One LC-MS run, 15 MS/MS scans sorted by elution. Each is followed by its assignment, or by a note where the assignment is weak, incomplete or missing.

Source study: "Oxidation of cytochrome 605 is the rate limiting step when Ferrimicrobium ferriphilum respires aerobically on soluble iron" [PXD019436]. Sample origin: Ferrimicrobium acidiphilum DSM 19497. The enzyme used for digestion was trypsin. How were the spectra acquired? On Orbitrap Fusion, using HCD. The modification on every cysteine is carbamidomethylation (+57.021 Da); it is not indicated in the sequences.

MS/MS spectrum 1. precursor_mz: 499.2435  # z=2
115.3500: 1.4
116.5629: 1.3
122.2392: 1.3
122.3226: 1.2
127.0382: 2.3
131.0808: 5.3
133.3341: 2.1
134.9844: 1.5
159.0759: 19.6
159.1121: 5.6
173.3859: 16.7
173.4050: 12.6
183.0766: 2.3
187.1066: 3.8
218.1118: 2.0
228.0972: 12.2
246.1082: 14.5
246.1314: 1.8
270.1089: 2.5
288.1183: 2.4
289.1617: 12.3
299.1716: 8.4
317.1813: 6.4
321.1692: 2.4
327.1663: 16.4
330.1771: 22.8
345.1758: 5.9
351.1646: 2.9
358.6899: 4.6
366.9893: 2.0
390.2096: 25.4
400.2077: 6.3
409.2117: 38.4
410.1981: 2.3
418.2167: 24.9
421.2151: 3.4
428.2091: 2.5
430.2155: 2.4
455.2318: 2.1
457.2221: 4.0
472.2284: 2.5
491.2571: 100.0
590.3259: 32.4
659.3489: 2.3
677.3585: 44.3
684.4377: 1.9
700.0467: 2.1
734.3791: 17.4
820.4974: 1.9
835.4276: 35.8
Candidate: unknown
Neutral mass: 996.472 Da

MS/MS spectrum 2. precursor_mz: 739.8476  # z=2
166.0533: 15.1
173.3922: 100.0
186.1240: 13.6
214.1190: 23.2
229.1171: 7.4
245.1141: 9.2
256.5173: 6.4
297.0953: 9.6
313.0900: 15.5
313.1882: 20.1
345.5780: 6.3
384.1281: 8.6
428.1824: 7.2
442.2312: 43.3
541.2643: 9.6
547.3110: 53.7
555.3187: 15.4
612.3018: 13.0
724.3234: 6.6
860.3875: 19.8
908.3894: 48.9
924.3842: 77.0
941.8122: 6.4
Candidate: not identified
Neutral mass: 1477.681 Da

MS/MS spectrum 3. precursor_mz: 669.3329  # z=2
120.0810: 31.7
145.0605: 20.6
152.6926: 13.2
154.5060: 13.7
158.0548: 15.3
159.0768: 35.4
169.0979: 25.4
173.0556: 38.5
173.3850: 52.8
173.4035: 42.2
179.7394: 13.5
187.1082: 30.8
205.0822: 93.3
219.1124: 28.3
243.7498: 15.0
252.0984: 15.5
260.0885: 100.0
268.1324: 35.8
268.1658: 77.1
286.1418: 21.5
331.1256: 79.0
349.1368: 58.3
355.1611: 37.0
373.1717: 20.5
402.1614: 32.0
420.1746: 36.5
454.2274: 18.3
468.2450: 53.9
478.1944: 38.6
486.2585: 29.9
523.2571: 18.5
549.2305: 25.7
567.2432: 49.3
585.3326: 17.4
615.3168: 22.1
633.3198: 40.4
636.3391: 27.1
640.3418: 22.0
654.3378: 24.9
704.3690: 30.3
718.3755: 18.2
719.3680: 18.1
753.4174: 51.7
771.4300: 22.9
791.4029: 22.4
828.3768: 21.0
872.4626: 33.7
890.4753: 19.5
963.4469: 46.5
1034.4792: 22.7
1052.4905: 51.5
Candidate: no confident match
Neutral mass: 1336.651 Da

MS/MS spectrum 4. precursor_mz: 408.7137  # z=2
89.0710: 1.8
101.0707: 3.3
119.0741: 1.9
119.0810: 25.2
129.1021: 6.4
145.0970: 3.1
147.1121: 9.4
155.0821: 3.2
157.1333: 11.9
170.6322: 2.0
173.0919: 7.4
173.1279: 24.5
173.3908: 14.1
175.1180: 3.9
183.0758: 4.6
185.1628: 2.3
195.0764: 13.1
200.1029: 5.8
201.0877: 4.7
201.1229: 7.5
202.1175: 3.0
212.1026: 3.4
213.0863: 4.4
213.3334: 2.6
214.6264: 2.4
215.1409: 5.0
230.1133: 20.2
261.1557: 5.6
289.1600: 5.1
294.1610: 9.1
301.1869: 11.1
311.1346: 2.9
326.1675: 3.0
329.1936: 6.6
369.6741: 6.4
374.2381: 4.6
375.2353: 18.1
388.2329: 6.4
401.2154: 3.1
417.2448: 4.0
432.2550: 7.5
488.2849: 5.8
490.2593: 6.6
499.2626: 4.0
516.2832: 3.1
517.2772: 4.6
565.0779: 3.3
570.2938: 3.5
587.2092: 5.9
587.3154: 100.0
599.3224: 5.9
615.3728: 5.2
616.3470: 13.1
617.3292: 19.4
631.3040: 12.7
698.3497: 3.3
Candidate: TQPDLSR (65%)
Neutral mass: 815.413 Da
Assigned peaks: 175.1180 (y1); 375.2353 (y3); 490.2593 (y4); 587.3154 (y5); 294.1610 (y5^2+); 230.1133 (b2); 570.2938 (y5-NH3); 698.3497 (y6-NH3); 212.1026 (b2-H2O); 213.0863 (b2-NH3); 202.1175 (a2); 101.0707 (immonium Q)

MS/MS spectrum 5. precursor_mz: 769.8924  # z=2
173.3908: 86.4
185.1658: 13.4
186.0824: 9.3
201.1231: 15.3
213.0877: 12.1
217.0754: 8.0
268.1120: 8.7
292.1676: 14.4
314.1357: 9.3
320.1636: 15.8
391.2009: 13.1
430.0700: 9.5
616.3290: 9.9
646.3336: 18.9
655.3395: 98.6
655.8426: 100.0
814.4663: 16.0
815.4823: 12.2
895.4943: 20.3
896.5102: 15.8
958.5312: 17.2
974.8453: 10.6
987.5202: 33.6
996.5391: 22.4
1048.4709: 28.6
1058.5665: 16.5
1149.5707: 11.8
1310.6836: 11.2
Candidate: not identified
Neutral mass: 1537.770 Da

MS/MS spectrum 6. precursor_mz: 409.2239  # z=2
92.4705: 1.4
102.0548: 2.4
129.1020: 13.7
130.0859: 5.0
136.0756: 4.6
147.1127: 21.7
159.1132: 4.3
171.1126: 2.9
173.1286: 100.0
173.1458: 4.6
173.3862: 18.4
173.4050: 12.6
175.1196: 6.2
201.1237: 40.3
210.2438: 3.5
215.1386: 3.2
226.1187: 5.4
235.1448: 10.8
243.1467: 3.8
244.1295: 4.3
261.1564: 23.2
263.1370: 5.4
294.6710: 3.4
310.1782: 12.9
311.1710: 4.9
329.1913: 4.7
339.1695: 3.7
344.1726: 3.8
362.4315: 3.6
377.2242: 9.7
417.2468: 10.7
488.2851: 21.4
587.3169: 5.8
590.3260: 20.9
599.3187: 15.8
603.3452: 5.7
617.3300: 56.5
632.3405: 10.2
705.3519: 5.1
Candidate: SLEAGVNK (90%)
Modified residues: none; Matched intensity: 64%; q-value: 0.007; Neutral mass: 816.433 Da
Assigned peaks: 147.1127 (y1); 261.1564 (y2); 417.2468 (y4); 488.2851 (y5); 617.3300 (y6); 201.1237 (b2); 129.1020 (y1-H2O); 130.0859 (y1-NH3); 243.1467 (y2-H2O); 244.1295 (y2-NH3); 599.3187 (y6-H2O); 173.1286 (a2); 102.0548 (immonium E)

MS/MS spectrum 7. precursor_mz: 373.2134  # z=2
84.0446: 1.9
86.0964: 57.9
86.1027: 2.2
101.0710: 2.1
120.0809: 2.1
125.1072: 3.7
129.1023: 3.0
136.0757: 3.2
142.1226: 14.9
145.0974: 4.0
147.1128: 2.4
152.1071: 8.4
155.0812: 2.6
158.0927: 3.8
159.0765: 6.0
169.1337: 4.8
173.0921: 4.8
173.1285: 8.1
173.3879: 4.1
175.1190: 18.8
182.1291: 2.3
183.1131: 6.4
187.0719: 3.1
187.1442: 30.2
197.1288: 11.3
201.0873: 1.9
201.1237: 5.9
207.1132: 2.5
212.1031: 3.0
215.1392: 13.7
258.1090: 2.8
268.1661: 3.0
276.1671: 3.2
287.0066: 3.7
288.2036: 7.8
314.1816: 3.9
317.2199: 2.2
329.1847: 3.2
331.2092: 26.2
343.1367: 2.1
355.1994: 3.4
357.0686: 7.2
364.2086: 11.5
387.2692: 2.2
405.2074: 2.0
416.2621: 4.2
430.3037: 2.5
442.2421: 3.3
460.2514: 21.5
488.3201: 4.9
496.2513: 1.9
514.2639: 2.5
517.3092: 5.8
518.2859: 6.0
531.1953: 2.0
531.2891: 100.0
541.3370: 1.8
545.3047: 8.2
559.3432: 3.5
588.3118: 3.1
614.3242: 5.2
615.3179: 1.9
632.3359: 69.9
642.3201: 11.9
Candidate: LTAEGVR (90%)
Modified residues: none; Matched intensity: 70%; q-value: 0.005; Neutral mass: 744.412 Da
Assigned peaks: 175.1190 (y1); 331.2092 (y3); 460.2514 (y4); 531.2891 (y5); 632.3359 (y6); 215.1392 (b2); 158.0927 (y1-NH3); 314.1816 (y3-NH3); 442.2421 (y4-H2O); 514.2639 (y5-NH3); 614.3242 (y6-H2O); 197.1288 (b2-H2O); 268.1661 (b3-H2O); 187.1442 (a2); 364.2086 (precursor-H2O^2+); 145.0974 (internal-TA-CO); 155.0812 (internal-TA-H2O); 159.0765 (internal-EG-CO); 173.0921 (internal-TA); 187.0719 (internal-EG); 201.0873 (internal-AE); 258.1090 (internal-AEG); 84.0446 (immonium E-H2O); 86.0964 (immonium L/I)

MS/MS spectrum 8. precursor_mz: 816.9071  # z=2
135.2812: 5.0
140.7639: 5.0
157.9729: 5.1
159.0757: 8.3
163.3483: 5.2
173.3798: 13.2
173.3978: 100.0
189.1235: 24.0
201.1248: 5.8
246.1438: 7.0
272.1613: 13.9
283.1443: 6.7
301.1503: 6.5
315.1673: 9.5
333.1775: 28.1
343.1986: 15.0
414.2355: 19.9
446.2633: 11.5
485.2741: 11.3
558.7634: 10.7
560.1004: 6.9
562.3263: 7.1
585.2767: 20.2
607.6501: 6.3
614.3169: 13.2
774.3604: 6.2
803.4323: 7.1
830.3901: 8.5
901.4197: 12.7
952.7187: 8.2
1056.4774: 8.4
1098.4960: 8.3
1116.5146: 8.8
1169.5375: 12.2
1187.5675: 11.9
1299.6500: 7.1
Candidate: no reliable match
Neutral mass: 1631.800 Da

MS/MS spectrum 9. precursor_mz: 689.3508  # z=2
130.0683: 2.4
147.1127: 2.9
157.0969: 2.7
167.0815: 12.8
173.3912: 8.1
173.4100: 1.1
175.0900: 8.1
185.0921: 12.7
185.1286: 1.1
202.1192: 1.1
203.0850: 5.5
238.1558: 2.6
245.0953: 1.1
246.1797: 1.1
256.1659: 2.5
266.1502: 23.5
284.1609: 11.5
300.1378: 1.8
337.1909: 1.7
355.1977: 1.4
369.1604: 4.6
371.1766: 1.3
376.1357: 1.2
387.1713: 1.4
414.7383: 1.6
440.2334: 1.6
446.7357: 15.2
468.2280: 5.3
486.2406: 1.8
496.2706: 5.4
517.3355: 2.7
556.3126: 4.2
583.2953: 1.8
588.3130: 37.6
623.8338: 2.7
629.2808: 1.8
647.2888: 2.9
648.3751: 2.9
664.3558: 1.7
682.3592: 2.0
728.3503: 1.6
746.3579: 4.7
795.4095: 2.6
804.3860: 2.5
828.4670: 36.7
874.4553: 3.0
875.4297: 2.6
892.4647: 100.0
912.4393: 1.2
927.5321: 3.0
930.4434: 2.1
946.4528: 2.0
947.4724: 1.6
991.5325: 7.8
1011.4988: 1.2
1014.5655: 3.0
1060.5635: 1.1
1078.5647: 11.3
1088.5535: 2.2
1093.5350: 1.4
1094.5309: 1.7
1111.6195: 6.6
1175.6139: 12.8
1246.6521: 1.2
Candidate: no confident match
Neutral mass: 1376.687 Da

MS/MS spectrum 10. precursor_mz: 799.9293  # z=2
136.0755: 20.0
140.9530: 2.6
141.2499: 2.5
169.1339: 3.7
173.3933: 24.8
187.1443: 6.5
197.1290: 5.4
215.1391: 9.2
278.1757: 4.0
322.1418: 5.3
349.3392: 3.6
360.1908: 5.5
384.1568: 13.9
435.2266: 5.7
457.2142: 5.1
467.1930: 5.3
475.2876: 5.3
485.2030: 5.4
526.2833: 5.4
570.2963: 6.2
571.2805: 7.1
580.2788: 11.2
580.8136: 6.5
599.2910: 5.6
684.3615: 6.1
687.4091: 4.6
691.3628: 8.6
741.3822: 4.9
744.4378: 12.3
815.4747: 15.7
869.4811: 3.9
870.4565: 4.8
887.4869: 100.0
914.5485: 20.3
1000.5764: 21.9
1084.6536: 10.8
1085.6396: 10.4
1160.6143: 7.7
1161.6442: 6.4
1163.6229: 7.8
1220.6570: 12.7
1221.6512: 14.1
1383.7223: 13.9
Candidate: unassigned
Neutral mass: 1597.844 Da

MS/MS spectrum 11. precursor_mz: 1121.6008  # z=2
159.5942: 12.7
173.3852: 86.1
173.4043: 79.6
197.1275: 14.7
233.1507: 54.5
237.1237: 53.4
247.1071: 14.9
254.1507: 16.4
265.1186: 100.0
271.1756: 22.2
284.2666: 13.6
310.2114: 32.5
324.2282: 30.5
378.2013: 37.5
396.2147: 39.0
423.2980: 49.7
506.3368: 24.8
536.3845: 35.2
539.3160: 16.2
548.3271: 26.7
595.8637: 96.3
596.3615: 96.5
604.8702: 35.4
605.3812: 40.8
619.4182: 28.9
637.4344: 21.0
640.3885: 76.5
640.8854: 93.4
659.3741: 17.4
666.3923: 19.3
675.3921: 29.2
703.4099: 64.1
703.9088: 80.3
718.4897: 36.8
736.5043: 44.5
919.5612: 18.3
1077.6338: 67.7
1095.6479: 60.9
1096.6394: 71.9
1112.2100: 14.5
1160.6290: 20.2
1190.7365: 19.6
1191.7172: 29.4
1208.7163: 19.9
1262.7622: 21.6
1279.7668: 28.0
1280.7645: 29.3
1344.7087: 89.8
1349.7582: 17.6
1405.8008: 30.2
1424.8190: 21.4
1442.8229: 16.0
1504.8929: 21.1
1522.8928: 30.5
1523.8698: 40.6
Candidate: no confident match
Neutral mass: 2241.187 Da

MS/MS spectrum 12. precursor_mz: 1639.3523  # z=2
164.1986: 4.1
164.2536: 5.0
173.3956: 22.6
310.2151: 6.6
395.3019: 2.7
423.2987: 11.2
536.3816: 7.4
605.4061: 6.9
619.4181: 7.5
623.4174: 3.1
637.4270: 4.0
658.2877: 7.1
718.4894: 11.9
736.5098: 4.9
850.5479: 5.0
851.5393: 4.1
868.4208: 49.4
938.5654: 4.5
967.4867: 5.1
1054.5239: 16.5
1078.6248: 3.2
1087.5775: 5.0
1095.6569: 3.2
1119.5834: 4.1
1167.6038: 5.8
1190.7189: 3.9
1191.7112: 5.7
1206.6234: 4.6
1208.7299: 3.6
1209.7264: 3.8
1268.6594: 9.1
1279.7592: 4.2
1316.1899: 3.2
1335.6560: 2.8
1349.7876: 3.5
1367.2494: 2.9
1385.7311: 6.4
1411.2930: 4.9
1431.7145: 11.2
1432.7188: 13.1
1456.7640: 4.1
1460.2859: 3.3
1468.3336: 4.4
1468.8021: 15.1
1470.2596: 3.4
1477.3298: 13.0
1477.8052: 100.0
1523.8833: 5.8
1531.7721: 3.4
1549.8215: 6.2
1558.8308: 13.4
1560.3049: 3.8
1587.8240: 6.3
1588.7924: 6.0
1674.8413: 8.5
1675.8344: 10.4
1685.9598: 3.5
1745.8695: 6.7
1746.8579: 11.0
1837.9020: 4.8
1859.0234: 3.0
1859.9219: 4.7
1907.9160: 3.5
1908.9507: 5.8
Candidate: no reliable match
Neutral mass: 3276.690 Da

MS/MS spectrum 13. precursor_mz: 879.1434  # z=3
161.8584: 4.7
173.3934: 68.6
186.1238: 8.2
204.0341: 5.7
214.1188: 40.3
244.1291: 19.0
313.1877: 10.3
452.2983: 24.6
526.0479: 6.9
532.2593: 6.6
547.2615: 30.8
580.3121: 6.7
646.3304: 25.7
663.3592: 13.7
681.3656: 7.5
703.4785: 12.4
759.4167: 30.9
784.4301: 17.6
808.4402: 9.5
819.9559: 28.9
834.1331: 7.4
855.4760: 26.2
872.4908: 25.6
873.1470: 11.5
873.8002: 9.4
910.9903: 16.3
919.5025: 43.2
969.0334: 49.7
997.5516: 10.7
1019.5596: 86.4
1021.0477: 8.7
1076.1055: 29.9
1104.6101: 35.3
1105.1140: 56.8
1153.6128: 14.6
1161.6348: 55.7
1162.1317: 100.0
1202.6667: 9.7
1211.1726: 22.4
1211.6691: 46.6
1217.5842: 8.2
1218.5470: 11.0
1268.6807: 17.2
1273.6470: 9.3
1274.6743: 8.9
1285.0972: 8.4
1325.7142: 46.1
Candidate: none found
Neutral mass: 2634.408 Da
Part of the spectrum fits: VNVNGLTVQAAGGKPENILLVGNNSR, 3+, precursor 878.82. Ions: 214.1188 (b2); 313.1877 (b3); 547.2615 (y5); 646.3304 (y6); 872.4908 (y8); 1325.7142 (y12)

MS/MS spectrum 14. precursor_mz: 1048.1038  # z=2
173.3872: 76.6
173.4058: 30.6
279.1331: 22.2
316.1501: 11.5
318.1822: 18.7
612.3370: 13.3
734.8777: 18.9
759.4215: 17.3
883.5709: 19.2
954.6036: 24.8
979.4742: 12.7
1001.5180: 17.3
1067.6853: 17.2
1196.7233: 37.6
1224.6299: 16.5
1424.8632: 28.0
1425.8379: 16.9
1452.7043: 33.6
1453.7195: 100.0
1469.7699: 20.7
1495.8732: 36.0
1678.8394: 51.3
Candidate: TTVGQLADIEIASPAVIVIGK (90%)
Modified residues: none; Matched intensity: 25%; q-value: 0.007; Neutral mass: 2094.193 Da
Assigned peaks: 883.5709 (y9); 954.6036 (y10); 1067.6853 (y11); 1196.7233 (y12); 1424.8632 (y14); 1495.8732 (y15)

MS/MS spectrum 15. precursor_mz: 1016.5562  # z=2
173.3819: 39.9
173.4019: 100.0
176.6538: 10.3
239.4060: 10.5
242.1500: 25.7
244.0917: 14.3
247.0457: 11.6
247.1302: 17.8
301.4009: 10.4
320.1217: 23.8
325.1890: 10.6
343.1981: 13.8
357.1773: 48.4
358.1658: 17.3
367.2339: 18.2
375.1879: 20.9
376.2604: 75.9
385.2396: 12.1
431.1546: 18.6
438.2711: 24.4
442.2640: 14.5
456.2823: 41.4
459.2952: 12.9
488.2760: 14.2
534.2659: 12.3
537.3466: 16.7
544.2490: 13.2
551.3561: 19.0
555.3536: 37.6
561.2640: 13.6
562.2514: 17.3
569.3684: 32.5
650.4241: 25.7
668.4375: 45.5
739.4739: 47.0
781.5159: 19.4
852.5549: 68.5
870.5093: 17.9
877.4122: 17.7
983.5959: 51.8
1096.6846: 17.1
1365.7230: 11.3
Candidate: no peptide assigned
Neutral mass: 2031.098 Da